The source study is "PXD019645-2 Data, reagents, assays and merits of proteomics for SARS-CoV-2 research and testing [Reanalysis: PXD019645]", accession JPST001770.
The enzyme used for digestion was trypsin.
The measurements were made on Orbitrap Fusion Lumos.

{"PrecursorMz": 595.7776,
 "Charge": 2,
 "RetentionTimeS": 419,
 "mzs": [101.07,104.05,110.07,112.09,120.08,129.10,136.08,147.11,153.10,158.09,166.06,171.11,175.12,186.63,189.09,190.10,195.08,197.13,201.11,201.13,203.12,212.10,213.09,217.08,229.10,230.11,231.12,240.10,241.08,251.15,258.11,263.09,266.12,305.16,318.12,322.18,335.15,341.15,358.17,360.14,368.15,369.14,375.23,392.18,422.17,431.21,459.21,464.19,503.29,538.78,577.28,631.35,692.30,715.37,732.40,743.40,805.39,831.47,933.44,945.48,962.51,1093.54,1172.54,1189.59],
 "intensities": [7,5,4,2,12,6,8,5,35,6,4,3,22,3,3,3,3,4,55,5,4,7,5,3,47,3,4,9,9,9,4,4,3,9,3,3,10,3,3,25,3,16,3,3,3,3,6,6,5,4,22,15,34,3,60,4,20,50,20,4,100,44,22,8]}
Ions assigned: y1+ +R = 175.12 | y2+ +C(+57.02) = 335.15 | y3+ +E = 464.19 | y4+ +L = 577.28 | y5+ +D = 692.30 | y6+ +I = 805.39 | y7+ +Q = 933.44 | b2+ +QE = 258.11 | y1-NH3+ = 158.09 | y2-NH3+ = 318.12 | b2-H2O+ = 240.10 | b2-NH3+ = 241.08 | b3-H2O+ = 368.15 | b3-NH3+ = 369.14 | a1+ = 101.07 | a3+ = 358.17 | imm R-NH3 = 112.09
Match: QEQIDLEC(+57.02)R (50%); alternatively QEQLDLEC(+57.02)R (50%)
Measured neutral mass: 1189.541 Da